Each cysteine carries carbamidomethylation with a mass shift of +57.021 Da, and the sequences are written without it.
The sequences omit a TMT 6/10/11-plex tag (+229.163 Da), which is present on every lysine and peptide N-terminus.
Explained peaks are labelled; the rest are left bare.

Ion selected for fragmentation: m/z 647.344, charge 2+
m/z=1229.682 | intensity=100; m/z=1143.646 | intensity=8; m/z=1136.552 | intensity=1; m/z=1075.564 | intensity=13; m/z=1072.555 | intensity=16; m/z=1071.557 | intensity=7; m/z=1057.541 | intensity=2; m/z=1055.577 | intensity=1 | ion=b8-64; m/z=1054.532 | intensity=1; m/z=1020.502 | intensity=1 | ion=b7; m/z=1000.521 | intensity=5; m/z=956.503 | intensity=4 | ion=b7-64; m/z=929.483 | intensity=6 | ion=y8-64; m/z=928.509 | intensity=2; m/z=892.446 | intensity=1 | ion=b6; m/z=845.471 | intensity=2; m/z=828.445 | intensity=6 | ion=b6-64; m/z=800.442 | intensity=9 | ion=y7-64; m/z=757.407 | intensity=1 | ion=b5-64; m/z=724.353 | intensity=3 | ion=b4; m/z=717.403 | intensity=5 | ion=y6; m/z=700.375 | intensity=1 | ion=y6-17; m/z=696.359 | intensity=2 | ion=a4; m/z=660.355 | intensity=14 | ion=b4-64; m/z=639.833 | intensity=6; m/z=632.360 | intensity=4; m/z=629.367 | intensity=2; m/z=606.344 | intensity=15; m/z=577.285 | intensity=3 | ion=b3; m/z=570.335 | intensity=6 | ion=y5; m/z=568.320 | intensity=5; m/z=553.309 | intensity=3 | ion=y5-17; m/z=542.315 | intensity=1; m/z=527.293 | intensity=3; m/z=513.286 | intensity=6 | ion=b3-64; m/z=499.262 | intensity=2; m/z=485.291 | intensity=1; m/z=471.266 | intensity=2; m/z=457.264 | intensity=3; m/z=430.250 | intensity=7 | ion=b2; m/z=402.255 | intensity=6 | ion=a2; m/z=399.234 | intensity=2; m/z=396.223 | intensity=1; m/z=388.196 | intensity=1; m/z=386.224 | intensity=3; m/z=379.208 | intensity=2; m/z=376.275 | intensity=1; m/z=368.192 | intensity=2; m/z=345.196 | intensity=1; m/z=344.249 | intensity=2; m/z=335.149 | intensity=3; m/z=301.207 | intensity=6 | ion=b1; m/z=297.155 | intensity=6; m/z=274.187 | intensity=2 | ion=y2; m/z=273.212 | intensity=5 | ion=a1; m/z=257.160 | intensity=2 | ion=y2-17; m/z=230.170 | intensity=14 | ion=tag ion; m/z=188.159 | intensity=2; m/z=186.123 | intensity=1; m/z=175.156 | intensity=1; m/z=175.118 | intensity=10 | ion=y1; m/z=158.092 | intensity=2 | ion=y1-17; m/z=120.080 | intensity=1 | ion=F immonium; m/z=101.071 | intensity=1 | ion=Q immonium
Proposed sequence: AEM[Oxidation]FPAQVR [very strong, 99%]
Formula: C54[13C]4H93N14[15N]O16S; Calculated monoisotopic mass: 1292.6750 Da

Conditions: Digestion was done with trypsin. MS instrument: Orbitrap Fusion Lumos.